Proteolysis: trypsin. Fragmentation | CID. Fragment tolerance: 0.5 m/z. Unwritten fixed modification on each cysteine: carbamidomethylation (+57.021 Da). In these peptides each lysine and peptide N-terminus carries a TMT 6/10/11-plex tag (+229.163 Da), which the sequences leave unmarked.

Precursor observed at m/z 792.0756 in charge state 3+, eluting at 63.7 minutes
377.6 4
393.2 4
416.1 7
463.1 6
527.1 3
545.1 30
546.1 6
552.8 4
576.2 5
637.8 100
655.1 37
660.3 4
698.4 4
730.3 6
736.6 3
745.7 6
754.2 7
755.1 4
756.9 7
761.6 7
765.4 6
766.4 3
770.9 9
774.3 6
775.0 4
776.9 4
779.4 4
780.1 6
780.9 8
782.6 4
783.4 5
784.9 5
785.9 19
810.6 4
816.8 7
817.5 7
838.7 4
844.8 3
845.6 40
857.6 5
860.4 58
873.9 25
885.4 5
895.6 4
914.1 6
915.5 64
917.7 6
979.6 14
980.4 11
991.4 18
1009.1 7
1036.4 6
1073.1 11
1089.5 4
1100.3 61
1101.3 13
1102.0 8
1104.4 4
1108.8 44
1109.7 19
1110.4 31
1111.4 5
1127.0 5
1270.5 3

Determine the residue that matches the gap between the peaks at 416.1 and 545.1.
The interval measures 129.0 and matches glutamate (E), residue mass 129.0.

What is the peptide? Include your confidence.
* YFDVCADAVSKDELQR | confident

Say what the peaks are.
416.1 = y3 +LQR, 545.1 = y4 +E, 660.3 = y5 +D, 1104.4 = y7 +SK, 637.8 = y9 2+ +AV, 860.4 = y13 2+, 917.7 = y14 2+ +D, 991.4 = y15 2+ +F, 393.2 = b1 +Y, 655.1 = b3 +FD, 754.2 = b4 +V, 1100.3 = b7 +CAD, 1270.5 = b9 +AV, 915.5 = b12 2+ +SKD, 979.6 = b13 2+ +E, 1036.4 = b14 2+ +L, 785.9 = p-H2O 3+, 546.1 = y4 13C, 755.1 = b4 13C, 1101.3 = b7 13C